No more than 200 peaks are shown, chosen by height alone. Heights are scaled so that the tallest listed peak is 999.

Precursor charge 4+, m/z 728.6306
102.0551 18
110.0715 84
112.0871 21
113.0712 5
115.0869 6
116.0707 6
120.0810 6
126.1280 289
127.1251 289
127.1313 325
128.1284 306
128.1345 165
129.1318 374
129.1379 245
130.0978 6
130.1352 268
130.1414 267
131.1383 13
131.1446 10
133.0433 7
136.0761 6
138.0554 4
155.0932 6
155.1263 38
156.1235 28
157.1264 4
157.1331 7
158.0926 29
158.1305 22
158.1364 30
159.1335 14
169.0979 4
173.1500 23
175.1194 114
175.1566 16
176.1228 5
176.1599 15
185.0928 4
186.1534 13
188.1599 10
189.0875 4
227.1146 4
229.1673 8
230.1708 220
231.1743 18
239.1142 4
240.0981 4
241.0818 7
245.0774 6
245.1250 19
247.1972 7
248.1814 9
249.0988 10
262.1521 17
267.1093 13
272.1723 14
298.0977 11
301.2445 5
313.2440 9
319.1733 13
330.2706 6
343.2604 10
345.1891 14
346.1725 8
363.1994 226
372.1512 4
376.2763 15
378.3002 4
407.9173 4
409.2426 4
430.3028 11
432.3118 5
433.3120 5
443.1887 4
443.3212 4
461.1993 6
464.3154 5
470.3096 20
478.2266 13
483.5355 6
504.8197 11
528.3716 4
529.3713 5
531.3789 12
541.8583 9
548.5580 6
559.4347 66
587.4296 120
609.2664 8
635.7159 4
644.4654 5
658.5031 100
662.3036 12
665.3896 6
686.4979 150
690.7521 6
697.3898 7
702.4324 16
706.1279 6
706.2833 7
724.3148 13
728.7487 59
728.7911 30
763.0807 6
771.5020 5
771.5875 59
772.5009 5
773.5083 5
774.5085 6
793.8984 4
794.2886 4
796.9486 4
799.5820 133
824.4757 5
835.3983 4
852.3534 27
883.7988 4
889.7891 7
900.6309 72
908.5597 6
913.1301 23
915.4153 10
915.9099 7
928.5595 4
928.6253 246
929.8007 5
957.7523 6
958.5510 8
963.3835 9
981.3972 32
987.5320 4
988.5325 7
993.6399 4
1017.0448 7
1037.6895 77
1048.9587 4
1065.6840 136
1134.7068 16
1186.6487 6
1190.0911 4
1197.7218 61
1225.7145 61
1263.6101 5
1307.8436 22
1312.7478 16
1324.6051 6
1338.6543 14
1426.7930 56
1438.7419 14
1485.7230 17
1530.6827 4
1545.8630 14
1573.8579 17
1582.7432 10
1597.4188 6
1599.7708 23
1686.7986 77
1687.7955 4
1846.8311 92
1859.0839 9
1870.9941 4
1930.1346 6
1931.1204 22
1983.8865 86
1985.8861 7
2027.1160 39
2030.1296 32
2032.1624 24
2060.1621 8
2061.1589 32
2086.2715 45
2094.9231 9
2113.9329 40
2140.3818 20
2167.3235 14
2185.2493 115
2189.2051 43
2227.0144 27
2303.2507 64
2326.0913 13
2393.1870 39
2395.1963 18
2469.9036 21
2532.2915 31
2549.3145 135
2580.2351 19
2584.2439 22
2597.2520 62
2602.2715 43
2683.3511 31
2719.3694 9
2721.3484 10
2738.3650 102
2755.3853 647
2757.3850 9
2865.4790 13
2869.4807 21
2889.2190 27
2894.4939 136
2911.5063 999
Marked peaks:
- y1 +R, 175.1194
- y2 +S, 262.1521
- y3 +T, 363.1994
- y4 +D, 478.2266
- y5 +M, 609.2664
- y7 +EN, 852.3534
- y8 +E, 981.3972
- y9 +K[+229.1629], 1338.6543
- y10 +F, 1485.7230
- y11 +N, 1599.7708
- y12 +S, 1686.7986
- y13 +C[+57.0215], 1846.8311
- y14 +H, 1983.8865
- b1 +[+229.1629]-K[+229.1629], 587.4296
- b2 +V, 686.4979
- b3 +I, 799.5820
- b4 +E, 928.6253
- b5 +H, 1065.6840
- b6 +C[+57.0215], 1225.7145
- b6^3+, 409.2426
- b7 +S, 1312.7478
- b8 +N, 1426.7930
- b9 +F, 1573.8579
- b10 +K[+229.1629], 1931.1204
- b11 +E, 2060.1621
- b12 +E, 2189.2051
- b13 +N, 2303.2507
- b15 +MD, 2549.3145
- b17^3+ +TS, 913.1301
- y1-NH3, 158.0926
- y2-NH3, 245.1250
- y3-H2O, 345.1891
- y3-NH3, 346.1725
- y4-NH3, 461.1993
- y6-NH3, 706.2833
- y8-H2O, 963.3835
- y11-NH3, 1582.7432
- y15-H2O, 2094.9231
- b15-NH3, 2532.2915
- b17-H2O, 2719.3694
- a1, 559.4347
- a2, 658.5031
- a3, 771.5875
- a4, 900.6309
- a5, 1037.6895
- a6, 1197.7218
- a9, 1545.8630
- a11, 2032.1624
- p, 2911.5063
- internal TS, 189.0875
- internal EH-CO, 239.1142
- internal EH-H2O, 249.0988
- internal EH, 267.1093
- internal HC[+57.0215], 298.0977
- imm(E), 102.0551
- imm(H), 110.0715
- imm(R-NH3), 112.0871
- imm(F), 120.0810
- imm(C(cam)), 133.0433
- cleaved tag, 230.1708
- reporter, 126.1280
- reporter, 127.1251
- reporter, 127.1313
- reporter, 128.1284
- reporter, 128.1345
- reporter, 129.1318
- reporter, 129.1379
- reporter, 130.1352
- reporter, 130.1414
- reporter, 131.1383
- reporter, 131.1446
- y1 iso1, 176.1228
- cleaved tag iso1, 231.1743
- y12 iso1, 1687.7955
Leading candidate: [+229.1629]-K[+229.1629]VIEHC[+57.0215]SNFK[+229.1629]EENMDTSR
ID confidence: 99%
PTMs: a TMT 6/10/11-plex tag on the N-terminus, a TMT 6/10/11-plex tag on K1, carbamidomethylation on C6 and a TMT 6/10/11-plex tag on K10 | Formula: C115[13C]12H206N31[15N]3O39S2 | Precursor mass error: -0.1 ppm | Intensity explained: 72% | Cleavages seen: 17 of 17 | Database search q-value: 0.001 | Source protein: Protein zer-1 homolog (ZER1, Q7Z7L7) | Protein's organism: Homo sapiens | Precursor neutral mass: 2910.493 Da | Order taken from the database: none

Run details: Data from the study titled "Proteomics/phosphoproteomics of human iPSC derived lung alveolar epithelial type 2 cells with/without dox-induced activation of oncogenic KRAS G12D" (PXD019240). Taxon: Homo sapiens. Experimental condition: strain: iPSC line with NKX2-1 GFP and SFTPC tdTomato reporters; material: iPSC-derived alveolar epithelial type 2 cells; genotype: doxycycline-inducible KRAS G12D in AAVS1; extract: whole proteome; tmt mix: doxycycline vs vehicle. The sample was digested using trypsin. Recorded on Q Exactive HF-X. Where isotope peaks gave a fragment's charge, it was converted to its singly charged m/z.